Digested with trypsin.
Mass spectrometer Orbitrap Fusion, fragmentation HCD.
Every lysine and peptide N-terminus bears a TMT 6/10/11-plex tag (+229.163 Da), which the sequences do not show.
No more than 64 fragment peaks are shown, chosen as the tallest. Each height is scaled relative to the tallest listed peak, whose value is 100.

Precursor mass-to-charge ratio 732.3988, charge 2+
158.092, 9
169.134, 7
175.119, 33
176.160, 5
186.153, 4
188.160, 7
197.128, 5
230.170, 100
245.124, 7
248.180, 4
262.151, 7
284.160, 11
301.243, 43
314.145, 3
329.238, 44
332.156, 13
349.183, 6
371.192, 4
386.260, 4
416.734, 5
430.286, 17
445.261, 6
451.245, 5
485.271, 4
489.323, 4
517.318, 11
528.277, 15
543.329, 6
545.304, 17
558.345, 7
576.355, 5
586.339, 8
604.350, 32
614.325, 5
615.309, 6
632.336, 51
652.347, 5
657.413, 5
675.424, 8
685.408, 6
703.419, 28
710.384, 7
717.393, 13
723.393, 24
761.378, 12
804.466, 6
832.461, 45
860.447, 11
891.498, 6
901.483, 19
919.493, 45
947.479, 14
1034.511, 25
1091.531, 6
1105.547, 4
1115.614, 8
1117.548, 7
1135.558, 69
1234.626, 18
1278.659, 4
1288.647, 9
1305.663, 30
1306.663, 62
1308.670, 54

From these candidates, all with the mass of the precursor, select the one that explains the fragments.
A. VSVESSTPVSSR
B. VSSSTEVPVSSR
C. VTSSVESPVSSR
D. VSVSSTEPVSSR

C - VTSSVESPVSSR.

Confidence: 99%
Identified fragments: y1-17 (158.092); int(PV-28) (169.134); y1 (175.119); int(PV) (197.128); whole tag (230.170); y2-17 (245.124); y2 (262.151); int(SPV) (284.160); a1 (301.243); b1 (329.238); y3-17 (332.156); y3 (349.183); int(SPVS) (371.192); b2 (430.286); a3 (489.323); b3 (517.318); y5-17 (528.277); y5 (545.304); a4 (576.355); b4-18 (586.339); b4 (604.350); y6-18 (614.325); y6-17 (615.309); y6 (632.336); a5 (675.424); b5-18 (685.408); b5 (703.419); precursor-18^2 (723.393); y7 (761.378); a6 (804.466); b6 (832.461); y8 (860.447); a7 (891.498); b7-18 (901.483); b7 (919.493); y9 (947.479); y10 (1034.511); b9 (1115.614); y11-18 (1117.548); y11 (1135.558)